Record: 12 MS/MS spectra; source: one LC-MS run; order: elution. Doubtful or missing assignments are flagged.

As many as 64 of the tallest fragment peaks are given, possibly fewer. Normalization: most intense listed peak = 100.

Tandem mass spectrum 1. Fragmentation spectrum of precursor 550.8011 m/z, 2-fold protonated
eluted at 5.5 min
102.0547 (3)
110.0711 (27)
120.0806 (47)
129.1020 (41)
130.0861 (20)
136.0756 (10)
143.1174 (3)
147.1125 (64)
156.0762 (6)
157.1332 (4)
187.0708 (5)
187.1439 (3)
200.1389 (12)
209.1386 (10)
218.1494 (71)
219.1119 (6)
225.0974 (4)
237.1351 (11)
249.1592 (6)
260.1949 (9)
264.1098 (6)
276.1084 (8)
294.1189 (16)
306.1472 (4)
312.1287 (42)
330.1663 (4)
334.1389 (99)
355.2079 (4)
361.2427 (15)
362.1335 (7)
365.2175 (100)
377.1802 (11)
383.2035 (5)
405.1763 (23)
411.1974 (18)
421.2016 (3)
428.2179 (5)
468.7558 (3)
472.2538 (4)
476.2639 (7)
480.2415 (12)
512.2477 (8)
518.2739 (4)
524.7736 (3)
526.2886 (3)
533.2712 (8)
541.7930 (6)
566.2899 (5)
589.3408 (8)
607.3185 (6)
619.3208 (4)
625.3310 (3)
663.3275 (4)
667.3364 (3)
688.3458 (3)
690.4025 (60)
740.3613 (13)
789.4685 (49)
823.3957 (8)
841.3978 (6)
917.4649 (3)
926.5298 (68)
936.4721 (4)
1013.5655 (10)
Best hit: SSHVTIDTLK (0.99)
Molecular formula: C47H81N13O17; Calculated mass: 1099.5873 Da; Error: +0.3 ppm
Assigned peaks: 926.5298 y8 | 147.1125 y1 | 690.4025 y6 | 789.4685 y7 | 312.1287 b3 | 129.1020 y1-H2O | 110.0711 H immonium | 130.0861 y1-NH3 | 411.1974 b4 | 294.1189 b3-H2O | 361.2427 y3 | 740.3613 b7 | 237.1351 internal HV | 209.1386 internal HV-CO | 1013.5655 y9 | 260.1949 y2 | 512.2477 b5 | 823.3957 b8-H2O | 476.2639 y4 | 841.3978 b8 | 607.3185 b6-H2O | 541.7930 precursor-H2O++ | 383.2035 a4 | 225.0974 internal SH | 936.4721 b9-H2O | 330.1663 internal TID | 421.2016 b8++ | 625.3310 b6

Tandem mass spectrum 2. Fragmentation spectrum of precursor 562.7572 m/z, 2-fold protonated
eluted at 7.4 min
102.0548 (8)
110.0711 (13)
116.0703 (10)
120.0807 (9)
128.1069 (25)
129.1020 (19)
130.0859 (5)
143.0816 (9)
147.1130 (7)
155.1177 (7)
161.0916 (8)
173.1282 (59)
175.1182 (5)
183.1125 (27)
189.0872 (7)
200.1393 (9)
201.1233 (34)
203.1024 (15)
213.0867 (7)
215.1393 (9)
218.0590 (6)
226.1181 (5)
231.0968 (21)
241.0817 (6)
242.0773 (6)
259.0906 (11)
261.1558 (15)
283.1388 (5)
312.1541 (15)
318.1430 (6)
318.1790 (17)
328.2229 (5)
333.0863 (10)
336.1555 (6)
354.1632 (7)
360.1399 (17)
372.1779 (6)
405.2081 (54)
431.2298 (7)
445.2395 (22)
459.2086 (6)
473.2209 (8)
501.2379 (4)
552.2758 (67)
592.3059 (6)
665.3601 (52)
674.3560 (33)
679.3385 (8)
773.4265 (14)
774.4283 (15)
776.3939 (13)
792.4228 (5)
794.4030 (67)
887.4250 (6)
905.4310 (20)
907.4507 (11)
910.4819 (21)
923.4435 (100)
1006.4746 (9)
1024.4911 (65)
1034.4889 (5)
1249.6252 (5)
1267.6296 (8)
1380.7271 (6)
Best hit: GC[Carbamidomethyl]DLSFPSNK (0.90)
Molecular formula: C47H73N13O17S; Calculated mass: 1123.4968 Da; Error: +2.7 ppm
Assigned peaks: 445.2395 y4 | 129.1020 y1-H2O | 261.1558 y2 | 907.4507 y8 | 333.0863 b3 | 120.0807 F immonium | 679.3385 y6 | 147.1130 y1 | 592.3059 y5 | 218.0590 b2 | 792.4228 y7 | 130.0859 y1-NH3

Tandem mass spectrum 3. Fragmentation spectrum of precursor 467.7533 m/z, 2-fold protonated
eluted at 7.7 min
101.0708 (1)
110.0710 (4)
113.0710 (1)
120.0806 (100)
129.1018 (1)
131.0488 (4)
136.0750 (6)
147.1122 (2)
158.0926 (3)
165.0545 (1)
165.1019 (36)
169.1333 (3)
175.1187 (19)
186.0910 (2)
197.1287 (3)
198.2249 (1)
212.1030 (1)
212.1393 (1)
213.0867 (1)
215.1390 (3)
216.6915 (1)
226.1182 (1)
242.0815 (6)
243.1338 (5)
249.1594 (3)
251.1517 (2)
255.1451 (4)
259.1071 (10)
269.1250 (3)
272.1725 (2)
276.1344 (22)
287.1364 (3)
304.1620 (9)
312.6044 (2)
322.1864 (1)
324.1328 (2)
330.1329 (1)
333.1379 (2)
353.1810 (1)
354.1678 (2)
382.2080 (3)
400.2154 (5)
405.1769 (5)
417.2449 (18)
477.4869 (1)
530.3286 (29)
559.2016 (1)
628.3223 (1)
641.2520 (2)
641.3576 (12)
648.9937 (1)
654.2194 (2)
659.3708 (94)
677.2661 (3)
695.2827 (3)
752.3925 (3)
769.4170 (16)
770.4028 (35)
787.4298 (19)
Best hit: FQEILER (0.80) or FQELIER (0.20)
I/L variants: identical fragment masses.
Assigned peaks (first sequence): 120.0806 F immonium | 659.3708 y5 | 770.4028 y6-NH3 | 530.3286 y4 | 276.1344 b2 | 787.4298 y6 | 175.1187 y1 | 417.2449 y3 | 769.4170 y6-H2O | 641.3576 y5-H2O | 259.1071 b2-NH3 | 304.1620 y2 | 243.1338 internal EI | 400.2154 y3-NH3 | 405.1769 b3 | 287.1364 y2-NH3 | 158.0926 y1-NH3 | 215.1390 internal EI-CO | 101.0708 Q immonium

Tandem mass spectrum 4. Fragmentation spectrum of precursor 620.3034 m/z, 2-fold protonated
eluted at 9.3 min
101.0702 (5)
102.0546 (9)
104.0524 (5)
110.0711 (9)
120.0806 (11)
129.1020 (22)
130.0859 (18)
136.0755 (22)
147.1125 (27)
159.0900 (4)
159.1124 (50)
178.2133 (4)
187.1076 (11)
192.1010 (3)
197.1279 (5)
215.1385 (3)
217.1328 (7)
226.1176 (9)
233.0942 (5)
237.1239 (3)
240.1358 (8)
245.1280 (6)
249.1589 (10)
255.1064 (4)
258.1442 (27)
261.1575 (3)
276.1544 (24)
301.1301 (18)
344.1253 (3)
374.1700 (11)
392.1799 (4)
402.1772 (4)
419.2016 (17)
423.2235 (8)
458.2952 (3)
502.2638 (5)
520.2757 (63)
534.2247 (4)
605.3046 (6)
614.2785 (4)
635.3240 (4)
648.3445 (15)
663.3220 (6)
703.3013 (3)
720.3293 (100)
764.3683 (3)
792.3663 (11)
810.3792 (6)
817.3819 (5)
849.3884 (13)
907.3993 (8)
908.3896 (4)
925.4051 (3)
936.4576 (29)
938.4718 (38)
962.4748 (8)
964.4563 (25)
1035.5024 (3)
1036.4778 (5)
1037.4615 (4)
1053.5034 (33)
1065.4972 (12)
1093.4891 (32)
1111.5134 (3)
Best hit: SVDFRDPFEK (0.99)
Molecular formula: C56H82N14O18; Calculated mass: 1238.5932 Da; Error: -0.7 ppm
Assigned peaks: 720.3293 b6 | 520.2757 y4 | 159.1124 a2 | 938.4718 y7 | 1053.5034 y8 | 1093.4891 b9 | 936.4576 a8 | 258.1442 y2-H2O | 147.1125 y1 | 964.4563 b8 | 276.1544 y2 | 129.1020 y1-H2O | 130.0859 y1-NH3 | 419.2016 internal DFR | 1065.4972 a9 | 374.1700 internal PFE | 120.0806 F immonium | 187.1076 b2 | 102.0546 E immonium | 423.2235 y3 | 217.1328 internal PF-CO | 245.1280 internal PF | 605.3046 b5 | 817.3819 b7 | 502.2638 y4-H2O | 1036.4778 y8-NH3 | 703.3013 b6-NH3

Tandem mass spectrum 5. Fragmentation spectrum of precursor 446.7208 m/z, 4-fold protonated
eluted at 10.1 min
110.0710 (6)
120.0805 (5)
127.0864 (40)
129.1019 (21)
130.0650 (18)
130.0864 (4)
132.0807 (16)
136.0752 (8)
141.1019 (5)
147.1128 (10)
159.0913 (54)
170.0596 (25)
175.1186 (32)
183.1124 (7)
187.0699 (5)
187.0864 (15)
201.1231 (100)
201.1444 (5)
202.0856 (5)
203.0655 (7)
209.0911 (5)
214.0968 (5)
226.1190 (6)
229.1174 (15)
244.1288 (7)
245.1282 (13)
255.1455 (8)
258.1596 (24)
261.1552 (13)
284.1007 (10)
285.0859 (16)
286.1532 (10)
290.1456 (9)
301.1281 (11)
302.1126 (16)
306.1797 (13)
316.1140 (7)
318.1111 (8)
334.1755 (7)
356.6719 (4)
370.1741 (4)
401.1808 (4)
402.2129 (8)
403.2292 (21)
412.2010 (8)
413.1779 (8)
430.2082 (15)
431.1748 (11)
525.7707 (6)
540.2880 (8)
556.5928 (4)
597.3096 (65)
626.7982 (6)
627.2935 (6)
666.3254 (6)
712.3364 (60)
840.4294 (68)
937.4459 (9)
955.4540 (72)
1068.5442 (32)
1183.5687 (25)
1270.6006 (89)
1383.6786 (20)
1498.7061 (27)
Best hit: VWDLSDIDKDGHLDR (0.99)
Molecular formula: C77H118N22O27; Calculated mass: 1782.8537 Da; Error: +0.2 ppm
Assigned peaks: 201.1231 internal LS | 1270.6006 y11 | 955.4540 y8 | 840.4294 y7 | 597.3096 y5 | 712.3364 y6 | 159.0913 W immonium | 1068.5442 y9 | 175.1186 y1 | 1498.7061 y13 | 1183.5687 y10 | 258.1596 a2 | 403.2292 y3 | 1383.6786 y12 | 302.1126 internal WD | 229.1174 internal DL | 431.1748 internal DLSD | 286.1532 b2 | 290.1456 y2 | 937.4459 y8-H2O | 540.2880 y4 | 412.2010 y7-NH3++ | 244.1288 internal DK | 183.1124 internal LS-H2O | 203.0655 internal SD | 525.7707 y9-H2O++ | 627.2935 y11-NH3++ | 626.7982 y11-H2O++ | 110.0710 H immonium | 356.6719 y6++ | 401.1808 b3

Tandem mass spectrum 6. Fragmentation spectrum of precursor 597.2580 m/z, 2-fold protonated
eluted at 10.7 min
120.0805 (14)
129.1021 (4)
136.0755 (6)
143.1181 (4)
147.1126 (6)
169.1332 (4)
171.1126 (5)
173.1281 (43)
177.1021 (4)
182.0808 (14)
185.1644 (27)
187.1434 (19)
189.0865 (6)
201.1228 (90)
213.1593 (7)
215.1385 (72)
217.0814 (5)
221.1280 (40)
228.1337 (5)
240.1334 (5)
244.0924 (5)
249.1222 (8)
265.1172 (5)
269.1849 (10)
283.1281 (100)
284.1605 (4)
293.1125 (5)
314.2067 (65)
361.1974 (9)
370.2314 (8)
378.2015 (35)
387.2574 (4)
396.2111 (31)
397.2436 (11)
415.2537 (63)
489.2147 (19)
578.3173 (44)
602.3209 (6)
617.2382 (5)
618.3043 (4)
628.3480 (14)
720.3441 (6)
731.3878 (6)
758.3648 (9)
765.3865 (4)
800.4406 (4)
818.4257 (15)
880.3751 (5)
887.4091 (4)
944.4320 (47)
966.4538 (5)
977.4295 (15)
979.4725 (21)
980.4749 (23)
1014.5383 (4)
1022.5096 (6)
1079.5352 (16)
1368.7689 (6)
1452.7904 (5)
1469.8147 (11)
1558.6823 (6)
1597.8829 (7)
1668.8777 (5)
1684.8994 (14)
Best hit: SEPC[Carbamidomethyl]LMDWR (0.90)
Molecular formula: C50H76N14O16S2; Calculated mass: 1192.5005 Da; Error: +0.8 ppm
Assigned peaks: 489.2147 y7++ | 977.4295 y7 | 361.1974 y2 | 720.3441 y5 | 189.0865 a2 | 217.0814 b2 | 880.3751 y6
Another precursor seems to contribute: VSAVDQVSQTISLTRPFHNGVK (4+), giving 147.1126 y1 | 1368.7689 y12 | 1469.8147 y13 | 1597.8829 y14 | 1684.8994 y15

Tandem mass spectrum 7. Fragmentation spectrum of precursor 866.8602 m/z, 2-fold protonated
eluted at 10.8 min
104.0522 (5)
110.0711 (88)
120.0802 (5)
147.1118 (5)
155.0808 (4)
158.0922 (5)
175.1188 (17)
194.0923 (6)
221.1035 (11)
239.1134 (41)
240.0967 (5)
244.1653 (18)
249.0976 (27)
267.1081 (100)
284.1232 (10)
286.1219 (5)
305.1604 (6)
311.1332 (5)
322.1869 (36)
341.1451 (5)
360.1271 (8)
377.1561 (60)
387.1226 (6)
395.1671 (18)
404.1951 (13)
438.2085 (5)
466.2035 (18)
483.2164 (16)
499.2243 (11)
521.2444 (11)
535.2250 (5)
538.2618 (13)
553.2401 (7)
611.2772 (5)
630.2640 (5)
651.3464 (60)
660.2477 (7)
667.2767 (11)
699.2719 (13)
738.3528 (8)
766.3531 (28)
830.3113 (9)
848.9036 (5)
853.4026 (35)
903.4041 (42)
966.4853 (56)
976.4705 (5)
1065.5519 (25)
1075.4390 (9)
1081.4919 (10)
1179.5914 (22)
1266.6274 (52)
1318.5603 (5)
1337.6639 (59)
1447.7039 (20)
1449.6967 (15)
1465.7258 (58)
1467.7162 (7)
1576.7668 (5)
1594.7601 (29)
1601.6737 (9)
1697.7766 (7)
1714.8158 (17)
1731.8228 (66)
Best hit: MPGEGWGDPC[Carbamidomethyl]ELC[Carbamidomethyl]PK (0.90)
Molecular formula: C73H109N19O24S3; Calculated mass: 1731.7055 Da; Error: +0.2 ppm
Assigned peaks: 903.4041 y7 | 244.1653 y2 | 404.1951 y3 | 1075.4390 y9 | 1601.6737 y14 | 830.3113 b8 | 104.0522 M immonium | 1318.5603 y11 | 147.1118 y1 | 286.1219 b3
Another precursor seems to contribute: HEQASNVLSDISEFR (2+), giving 175.1188 y1 | 267.1081 b2 | 322.1869 y2 | 395.1671 b3 | 466.2035 b4 | 538.2618 y4 | 651.3464 y5 | 667.2767 b6 | 853.4026 y7 | 966.4853 y8 | 1065.5519 y9 | 1081.4919 b10 | 1179.5914 y10 | 1266.6274 y11 | 1337.6639 y12 | 1465.7258 y13 | 1594.7601 y14

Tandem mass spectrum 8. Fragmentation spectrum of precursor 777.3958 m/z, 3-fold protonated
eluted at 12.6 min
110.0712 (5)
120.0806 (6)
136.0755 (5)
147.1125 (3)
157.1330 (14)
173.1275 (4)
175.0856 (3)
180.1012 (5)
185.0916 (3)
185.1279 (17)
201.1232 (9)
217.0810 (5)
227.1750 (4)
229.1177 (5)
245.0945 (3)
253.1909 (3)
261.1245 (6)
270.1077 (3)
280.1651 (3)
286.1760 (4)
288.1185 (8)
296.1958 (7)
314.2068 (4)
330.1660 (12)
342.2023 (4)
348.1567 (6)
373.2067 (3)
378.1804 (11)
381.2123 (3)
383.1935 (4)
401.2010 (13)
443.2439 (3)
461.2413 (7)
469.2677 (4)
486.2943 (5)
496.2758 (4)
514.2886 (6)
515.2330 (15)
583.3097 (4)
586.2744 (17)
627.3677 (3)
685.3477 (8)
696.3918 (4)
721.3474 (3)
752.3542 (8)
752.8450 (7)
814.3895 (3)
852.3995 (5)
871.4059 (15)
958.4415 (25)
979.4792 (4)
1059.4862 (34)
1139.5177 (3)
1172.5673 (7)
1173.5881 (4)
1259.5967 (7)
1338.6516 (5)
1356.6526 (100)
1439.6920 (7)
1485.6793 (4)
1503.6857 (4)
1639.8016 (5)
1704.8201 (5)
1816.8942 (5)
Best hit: LATDLLSLM[Oxidation]PSLTSGEVAHC[Carbamidomethyl]AK (0.99)
Molecular formula: C99H168N26O34S2; Calculated mass: 2329.1658 Da; Error: -0.1 ppm
Assigned peaks: 1356.6526 y13 | 1059.4862 y10 | 958.4415 y9 | 185.1279 b2 | 586.2744 y5 | 871.4059 y8 | 515.2330 y4 | 157.1330 a2 | 401.2010 b4 | 330.1660 internal TDL | 378.1804 y3 | 201.1232 y2-NH3 | 752.3542 y14++ | 288.1185 internal ATD | 685.3477 y6 | 296.1958 internal LLS-H2O | 1439.6920 y14-CH4SO | 1259.5967 y12 | 461.2413 internal LSLM[Oxidation] | 1172.5673 y11 | 261.1245 internal LM[Oxidation] | 514.2886 b5 | 348.1567 internal SLM[Oxidation] | 217.0810 internal TD | 110.0712 H immonium | 1816.8942 y17 | 1338.6516 y13-H2O | 1639.8016 y16-CH4SO | 852.3995 y16++ | 486.2943 a5 | 229.1177 internal DL | 496.2758 b5-H2O | 1485.6793 y14-H2O | 227.1750 internal LL | 383.1935 b4-H2O | 314.2068 internal LLS | 342.2023 internal DLL | 696.3918 b7-H2O | 286.1760 b3 | 1503.6857 y14 | 270.1077 internal ATD-H2O | 147.1125 y1 | 185.0916 internal PS | 814.3895 y7 | 373.2067 a4 | 245.0945 internal M[Oxidation]P | 627.3677 b6

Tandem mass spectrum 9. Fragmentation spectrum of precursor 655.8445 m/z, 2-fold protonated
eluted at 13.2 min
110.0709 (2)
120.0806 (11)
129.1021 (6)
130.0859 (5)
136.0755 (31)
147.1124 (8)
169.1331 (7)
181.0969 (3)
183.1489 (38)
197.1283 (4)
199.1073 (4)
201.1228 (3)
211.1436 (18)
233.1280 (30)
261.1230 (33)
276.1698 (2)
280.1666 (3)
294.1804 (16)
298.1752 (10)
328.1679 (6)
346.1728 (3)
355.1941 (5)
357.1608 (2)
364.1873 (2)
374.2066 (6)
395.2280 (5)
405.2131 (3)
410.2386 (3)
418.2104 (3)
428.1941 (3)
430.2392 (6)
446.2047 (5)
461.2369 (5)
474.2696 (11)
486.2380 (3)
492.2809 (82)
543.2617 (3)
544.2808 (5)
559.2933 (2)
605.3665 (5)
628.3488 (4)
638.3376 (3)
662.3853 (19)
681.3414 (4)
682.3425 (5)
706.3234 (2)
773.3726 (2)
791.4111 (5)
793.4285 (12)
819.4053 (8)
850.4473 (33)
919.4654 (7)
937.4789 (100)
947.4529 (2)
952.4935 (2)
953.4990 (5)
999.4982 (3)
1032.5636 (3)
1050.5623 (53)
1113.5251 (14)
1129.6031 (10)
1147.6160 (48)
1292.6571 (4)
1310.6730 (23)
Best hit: YPLSGMGLPTFK (0.99)
Molecular formula: C62H95N13O16S; Calculated mass: 1309.6740 Da; Error: +0.3 ppm
Assigned peaks: 937.4789 y9 | 492.2809 y4 | 1050.5623 y10 | 1147.6160 y11 | 183.1489 internal PL-CO | 261.1230 b2 | 850.4473 y8 | 136.0755 Y immonium | 233.1280 a2 | 1310.6730 precursor | 662.3853 y6 | 211.1436 internal PL | 294.1804 y2 | 793.4285 y7 | 474.2696 y4-H2O | 120.0806 F immonium | 298.1752 internal PLS | 1129.6031 y11-H2O | 147.1124 y1 | 819.4053 b8 | 919.4654 y9-H2O | 129.1021 y1-H2O | 374.2066 b3 | 395.2280 y3 | 791.4111 a8 | 355.1941 internal PLSG | 130.0859 y1-NH3 | 461.2369 b4 | 605.3665 y5 | 199.1073 internal PT | 346.1728 internal PTF | 181.0969 internal PT-H2O | 201.1228 internal LS | 486.2380 internal PLSGM | 280.1666 internal PLS-H2O | 999.4982 b10-H2O | 543.2617 internal PLSGMG | 706.3234 b7 | 276.1698 y2-H2O

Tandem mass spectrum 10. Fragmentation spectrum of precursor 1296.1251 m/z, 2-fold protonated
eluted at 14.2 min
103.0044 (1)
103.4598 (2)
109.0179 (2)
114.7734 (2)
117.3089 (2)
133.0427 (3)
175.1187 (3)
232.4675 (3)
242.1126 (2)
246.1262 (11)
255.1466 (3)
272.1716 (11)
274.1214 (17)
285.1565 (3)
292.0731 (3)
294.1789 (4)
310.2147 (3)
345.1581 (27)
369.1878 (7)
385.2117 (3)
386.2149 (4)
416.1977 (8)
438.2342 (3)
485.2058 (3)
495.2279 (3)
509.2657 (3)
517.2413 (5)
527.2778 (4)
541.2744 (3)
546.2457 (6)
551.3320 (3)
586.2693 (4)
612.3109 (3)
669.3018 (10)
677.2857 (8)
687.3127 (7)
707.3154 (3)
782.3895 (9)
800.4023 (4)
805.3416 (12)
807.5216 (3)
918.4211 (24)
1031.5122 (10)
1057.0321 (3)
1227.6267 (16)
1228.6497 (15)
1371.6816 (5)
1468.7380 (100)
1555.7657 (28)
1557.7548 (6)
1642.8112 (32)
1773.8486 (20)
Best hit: C[Carbamidomethyl]LAATSTLMSSPGSPVILQMC[Carbamidomethyl]NPR (0.99)
Molecular formula: C107H183N31O35S4; Calculated mass: 2590.2376 Da; Error: -0.7 ppm
Assigned peaks: 1468.7380 y13 | 1642.8112 y15 | 1555.7657 y14 | 345.1581 b3 | 918.4211 y7 | 1773.8486 y16 | 274.1214 b2 | 1227.6267 y10 | 805.3416 y6 | 272.1716 y2 | 246.1262 a2 | 1031.5122 y8 | 677.2857 y5 | 416.1977 b4 | 687.3127 b7-H2O | 369.1878 y3-NH3 | 546.2457 y4 | 517.2413 b5 | 1371.6816 y12 | 386.2149 y3 | 800.4023 b8-H2O | 586.2693 b6-H2O | 255.1466 y2-NH3 | 310.2147 internal PVI | 438.2342 internal PGSPV | 175.1187 y1 | 133.0427 a1 | 242.1126 internal SPG

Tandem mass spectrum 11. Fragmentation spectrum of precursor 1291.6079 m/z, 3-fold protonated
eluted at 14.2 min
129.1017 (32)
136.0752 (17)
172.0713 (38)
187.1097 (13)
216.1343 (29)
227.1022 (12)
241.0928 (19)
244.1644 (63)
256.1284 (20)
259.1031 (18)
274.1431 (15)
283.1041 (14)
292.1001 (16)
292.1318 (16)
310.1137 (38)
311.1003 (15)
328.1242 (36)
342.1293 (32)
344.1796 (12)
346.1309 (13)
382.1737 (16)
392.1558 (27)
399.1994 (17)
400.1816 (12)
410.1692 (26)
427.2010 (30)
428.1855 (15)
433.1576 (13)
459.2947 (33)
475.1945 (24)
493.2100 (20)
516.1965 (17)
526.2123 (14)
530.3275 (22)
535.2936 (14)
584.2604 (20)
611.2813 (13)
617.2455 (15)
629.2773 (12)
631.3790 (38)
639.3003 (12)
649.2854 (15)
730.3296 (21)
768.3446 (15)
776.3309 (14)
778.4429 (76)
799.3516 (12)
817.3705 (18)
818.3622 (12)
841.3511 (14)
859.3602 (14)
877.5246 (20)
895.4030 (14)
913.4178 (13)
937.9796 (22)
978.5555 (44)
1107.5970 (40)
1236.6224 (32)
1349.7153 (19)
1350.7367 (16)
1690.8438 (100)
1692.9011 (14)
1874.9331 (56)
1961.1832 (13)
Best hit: GNSSVSITSDETTLEYQDAPSPEDLEETVFTASKPK (0.90)
Molecular formula: C165H258N40O67; Calculated mass: 3871.8011 Da; Error: +0.2 ppm
Assigned peaks: 1690.8438 y15 | 778.4429 y7 | 244.1644 y2 | 1874.9331 y17 | 978.5555 y9 | 1107.5970 y10 | 631.3790 y6 | 172.0713 b2 | 328.1242 b4-H2O | 459.2947 y4 | 129.1017 y1-H2O | 342.1293 internal PED | 1236.6224 y11 | 216.1343 internal SK | 530.3275 y5 | 937.9796 y17++ | 877.5246 y8 | 256.1284 internal APS | 241.0928 b3-H2O | 1349.7153 y12 | 259.1031 b3 | 136.0752 Y immonium | 526.2123 internal PSPED | 346.1309 b4 | 433.1576 internal TSDE | 227.1022 internal PE | 639.3003 internal PSPEDL | 344.1796 internal TLE

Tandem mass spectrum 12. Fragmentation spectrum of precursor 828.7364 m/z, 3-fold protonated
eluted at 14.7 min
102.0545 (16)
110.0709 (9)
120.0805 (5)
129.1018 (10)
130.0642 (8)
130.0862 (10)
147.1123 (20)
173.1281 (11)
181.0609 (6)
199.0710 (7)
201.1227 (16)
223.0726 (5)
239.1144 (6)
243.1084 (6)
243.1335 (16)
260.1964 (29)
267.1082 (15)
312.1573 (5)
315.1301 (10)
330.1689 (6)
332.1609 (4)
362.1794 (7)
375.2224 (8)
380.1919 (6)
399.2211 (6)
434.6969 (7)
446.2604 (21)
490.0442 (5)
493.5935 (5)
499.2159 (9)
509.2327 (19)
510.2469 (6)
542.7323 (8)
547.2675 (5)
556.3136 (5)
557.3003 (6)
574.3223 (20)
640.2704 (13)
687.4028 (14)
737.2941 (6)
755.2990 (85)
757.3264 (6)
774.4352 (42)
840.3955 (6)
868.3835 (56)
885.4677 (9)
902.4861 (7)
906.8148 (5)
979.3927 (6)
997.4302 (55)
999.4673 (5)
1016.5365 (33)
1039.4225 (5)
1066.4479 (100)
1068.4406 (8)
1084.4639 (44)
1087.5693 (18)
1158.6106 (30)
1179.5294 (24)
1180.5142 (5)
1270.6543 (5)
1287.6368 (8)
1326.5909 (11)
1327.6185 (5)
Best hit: HELEMDLESLEAANQSLQADLK (0.99)
Molecular formula: C104H170N28O40S; Calculated mass: 2483.1850 Da; Error: +1.0 ppm
Assigned peaks: 1066.4479 b9-H2O | 755.2990 b6 | 868.3835 b7 | 997.4302 b8 | 1084.4639 b9 | 774.4352 y7 | 1016.5365 y9 | 1158.6106 y11 | 260.1964 y2 | 1179.5294 b10-H2O | 446.2604 y4 | 574.3223 y5 | 147.1123 y1 | 509.2327 b4 | 1087.5693 y10 | 201.1227 internal SL | 243.1335 internal EL | 102.0545 E immonium | 267.1082 b2 | 687.4028 y6 | 640.2704 b5 | 1326.5909 b11 | 173.1281 internal SL-CO | 129.1018 y1-H2O | 315.1301 internal QAD | 130.0862 y1-NH3 | 885.4677 y8-NH3 | 110.0709 H immonium | 499.2159 b8++ | 375.2224 y3 | 542.7323 b9++ | 1287.6368 y12 | 362.1794 b3-H2O | 902.4861 y8 | 434.6969 b7++ | 243.1084 internal NQ | 239.1144 a2 | 737.2941 b6-H2O | 380.1919 b3 | 840.3955 a7 | 556.3136 y5-H2O

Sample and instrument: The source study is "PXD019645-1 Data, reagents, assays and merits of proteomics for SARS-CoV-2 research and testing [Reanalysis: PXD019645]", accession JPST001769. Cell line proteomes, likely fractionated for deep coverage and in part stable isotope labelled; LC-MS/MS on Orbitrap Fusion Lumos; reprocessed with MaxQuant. The peptides result from digestion with trypsin. For these measurements the instrument was Orbitrap Fusion Lumos.